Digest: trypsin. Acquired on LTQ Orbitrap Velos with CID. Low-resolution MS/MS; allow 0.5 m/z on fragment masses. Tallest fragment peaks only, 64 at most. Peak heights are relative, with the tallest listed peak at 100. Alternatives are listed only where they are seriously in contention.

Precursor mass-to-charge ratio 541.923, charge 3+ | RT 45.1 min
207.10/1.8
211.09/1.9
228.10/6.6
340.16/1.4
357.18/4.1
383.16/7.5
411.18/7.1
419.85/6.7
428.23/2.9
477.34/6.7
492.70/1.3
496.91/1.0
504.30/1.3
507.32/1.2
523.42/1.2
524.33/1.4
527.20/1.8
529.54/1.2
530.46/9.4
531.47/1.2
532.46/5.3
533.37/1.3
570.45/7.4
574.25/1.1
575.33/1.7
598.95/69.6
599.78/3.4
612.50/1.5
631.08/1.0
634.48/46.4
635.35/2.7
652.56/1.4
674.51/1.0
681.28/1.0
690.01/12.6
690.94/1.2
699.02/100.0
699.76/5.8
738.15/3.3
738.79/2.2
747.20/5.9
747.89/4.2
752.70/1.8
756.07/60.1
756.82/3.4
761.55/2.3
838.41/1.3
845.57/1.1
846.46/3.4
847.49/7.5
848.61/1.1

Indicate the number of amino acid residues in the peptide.
Residues: 13.

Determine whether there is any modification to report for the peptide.
None to report.

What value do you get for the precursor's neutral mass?
1622.747 Da, i.e. (m/z − 1.00728) × 3.

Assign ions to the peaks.
mz,ion
228.10,b_2
357.18,b_3
419.85,y_6++
428.23,b_4
477.34,y_7++
570.45,y_8++
598.95,y_9++
634.48,y_10++
690.01,y_11-H2O++
699.02,y_11++
756.07,y_12++

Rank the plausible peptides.
INEAGWDGEWYKR - secure

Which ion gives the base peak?
That peak, m/z 699.02, is y_11++: the last 11 residues (EAGWDGEWYKR), charge 2+.

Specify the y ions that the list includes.
y6, y7, y8, y9, y10, y11 and y12.

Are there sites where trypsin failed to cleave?
1, C-terminal to K12.